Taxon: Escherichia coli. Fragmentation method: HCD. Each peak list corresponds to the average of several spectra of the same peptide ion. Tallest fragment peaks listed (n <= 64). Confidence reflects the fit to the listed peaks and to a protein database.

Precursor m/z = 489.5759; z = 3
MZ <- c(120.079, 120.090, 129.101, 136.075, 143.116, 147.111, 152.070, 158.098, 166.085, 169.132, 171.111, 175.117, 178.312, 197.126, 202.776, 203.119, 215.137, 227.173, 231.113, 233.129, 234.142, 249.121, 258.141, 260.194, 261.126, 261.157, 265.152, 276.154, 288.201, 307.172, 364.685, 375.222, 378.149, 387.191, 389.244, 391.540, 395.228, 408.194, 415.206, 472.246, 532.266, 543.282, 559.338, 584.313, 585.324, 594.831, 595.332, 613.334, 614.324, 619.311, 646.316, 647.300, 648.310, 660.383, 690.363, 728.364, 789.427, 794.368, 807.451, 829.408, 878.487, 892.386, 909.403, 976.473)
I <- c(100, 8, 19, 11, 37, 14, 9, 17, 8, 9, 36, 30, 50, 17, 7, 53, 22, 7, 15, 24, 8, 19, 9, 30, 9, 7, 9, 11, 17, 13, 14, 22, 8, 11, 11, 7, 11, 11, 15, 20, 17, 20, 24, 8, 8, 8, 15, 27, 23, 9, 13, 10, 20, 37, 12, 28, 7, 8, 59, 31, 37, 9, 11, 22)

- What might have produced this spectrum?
  MVM(ox)LFTN(deam)SHTIR
Chance of being right: 95%

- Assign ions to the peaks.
  - imm(F), 120.08
- a2, 203.12
- y7, 829.41
- y1, 175.12
- y6, 728.36
- y5, 613.33
- y8, 976.47
- y2, 288.20
- y7 2+, 415.21
- y5-H2O, 595.33
- b2, 231.11
- y6 2+, 364.69
- y5 2+, 307.17
- internal-M(ox)LF, 408.19
- y3, 389.24
- b3, 378.15

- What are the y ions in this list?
  y1, y2, y3, y5, y6, y7 and y8.

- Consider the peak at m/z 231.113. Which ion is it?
  Ion b2 is the peak at m/z 231.113: the first 2 residues (MV), charge 1+.